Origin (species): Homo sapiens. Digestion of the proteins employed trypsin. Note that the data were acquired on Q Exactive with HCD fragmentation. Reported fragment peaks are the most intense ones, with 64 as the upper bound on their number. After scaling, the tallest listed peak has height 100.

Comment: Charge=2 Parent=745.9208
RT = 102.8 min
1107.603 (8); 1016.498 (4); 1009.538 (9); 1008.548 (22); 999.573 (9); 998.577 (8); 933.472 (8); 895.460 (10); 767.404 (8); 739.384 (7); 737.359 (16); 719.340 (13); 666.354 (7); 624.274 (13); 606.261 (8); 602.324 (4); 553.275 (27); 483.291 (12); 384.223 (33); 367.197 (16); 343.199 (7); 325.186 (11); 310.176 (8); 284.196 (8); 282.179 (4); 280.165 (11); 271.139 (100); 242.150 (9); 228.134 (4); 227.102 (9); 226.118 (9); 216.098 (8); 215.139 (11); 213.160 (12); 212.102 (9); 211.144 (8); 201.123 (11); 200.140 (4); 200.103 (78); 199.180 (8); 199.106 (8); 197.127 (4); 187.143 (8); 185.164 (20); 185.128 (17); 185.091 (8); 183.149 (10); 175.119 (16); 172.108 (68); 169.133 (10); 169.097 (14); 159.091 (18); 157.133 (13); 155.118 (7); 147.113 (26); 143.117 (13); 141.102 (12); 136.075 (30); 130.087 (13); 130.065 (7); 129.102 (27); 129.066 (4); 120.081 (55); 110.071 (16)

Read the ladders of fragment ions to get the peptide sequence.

Neutral mass 1489.827 Da (precursor m/z 745.9208, 2+).

With water plus a proton (19.018) as the starting point, the y ladder from the C-terminus reads:
y1 147.113: +128.095 = K
y2 310.176: +163.063 = Y
y3 367.197: +57.021 = G
y4 553.275: +186.078 = W
y5 666.354: +113.079 = L/I
y6 767.404: +101.050 = T
y7 895.460: +128.056 = Q
y8 1008.548: +113.088 = L/I
Interval from the last y ion to the full peptide (MH+): 482.29 = a stretch of undetermined residues

b series, reading in from the N-terminus, initial value a proton (1.007):
b1 129.066: +128.059 = A with the terminal +57.02
b2 200.103: +71.037 = A
b3 271.139: +71.036 = A
b4 384.223: +113.084 = L/I
b5 483.291: +99.068 = V

The matching sequence is [Carbamidomethyl]-AAALVLQTIWGYK, which has a calculated mass of 1489.829 Da. Caveat: nothing in these steps tells L from I.

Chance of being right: 85%
Identified fragments: 271.139 is b3, 200.103 is b2, 172.108 is a2, 384.223 is b4, 136.075 is immonium Y, 553.275 is y4, 129.102 is y1-H2O, 147.113 is y1, 1008.548 is y8, 185.164 is internal LV-CO, 159.091 is immonium W, 185.128 is internal AL, 367.197 is y3, 157.133 is internal AL-CO, 130.087 is y1-NH3, 213.160 is internal LV, 483.291 is b5, 325.186 is internal LQT-H2O, 215.139 is internal TI, 895.460 is y7, 242.150 is internal LQ, 310.176 is y2, 767.404 is y6, 187.143 is internal TI-CO, 284.196 is internal ALV, 343.199 is internal LQT, 666.354 is y5, 129.066 is b1, 197.127 is internal TI-H2O